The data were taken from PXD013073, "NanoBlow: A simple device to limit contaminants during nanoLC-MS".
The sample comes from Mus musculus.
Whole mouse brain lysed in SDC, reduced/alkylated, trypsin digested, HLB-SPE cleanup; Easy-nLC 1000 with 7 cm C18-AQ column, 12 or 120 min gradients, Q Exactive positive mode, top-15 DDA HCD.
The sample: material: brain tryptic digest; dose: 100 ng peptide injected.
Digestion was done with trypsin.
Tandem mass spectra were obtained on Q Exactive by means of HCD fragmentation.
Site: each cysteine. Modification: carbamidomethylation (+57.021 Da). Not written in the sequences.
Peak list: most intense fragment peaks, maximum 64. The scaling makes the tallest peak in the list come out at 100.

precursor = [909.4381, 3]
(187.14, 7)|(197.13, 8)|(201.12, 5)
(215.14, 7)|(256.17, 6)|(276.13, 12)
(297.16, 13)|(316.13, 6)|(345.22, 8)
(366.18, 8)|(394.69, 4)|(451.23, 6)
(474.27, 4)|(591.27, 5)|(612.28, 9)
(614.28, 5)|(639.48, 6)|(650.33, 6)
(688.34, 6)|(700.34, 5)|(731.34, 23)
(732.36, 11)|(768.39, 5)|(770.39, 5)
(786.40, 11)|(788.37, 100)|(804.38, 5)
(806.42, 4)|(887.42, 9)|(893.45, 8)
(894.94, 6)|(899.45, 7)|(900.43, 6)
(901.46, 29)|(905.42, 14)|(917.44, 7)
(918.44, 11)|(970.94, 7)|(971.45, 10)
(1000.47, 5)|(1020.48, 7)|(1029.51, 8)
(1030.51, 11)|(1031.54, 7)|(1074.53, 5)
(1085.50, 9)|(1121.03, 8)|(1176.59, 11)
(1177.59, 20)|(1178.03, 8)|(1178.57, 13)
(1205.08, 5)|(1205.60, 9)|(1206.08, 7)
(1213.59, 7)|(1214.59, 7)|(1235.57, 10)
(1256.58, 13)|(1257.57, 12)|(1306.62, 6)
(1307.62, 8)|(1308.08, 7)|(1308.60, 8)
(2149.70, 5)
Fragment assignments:
  345.22 y3 +GIR
  474.27 y4 +E
  731.34 y6 +PC
  366.18 y6++
  788.37 y7 +G
  394.69 y7++
  901.46 y8 +I
  451.23 y8++
  1029.51 y9 +Q
  1176.59 y10 +F
  905.42 y15++
  970.94 y16++ +M
  1020.48 y17++ +V
  1256.58 y22++
  215.14 b2 +IT
  786.40 b8
  917.44 b9 +M
  1213.59 b12 +PAQ
  197.13 b2-H2O
  768.39 b8-H2O
  900.43 b9-NH3
  187.14 a2
  276.13 internal-FQ
  297.16 internal-PAQ
Peptide call: ITGTNAEVMPAQWEFQIGPCEGIR with a sodium ion in place of a proton (+21.982 Da) (unlocalised) (prob. 90%)
Observed mass: 2725.292 Da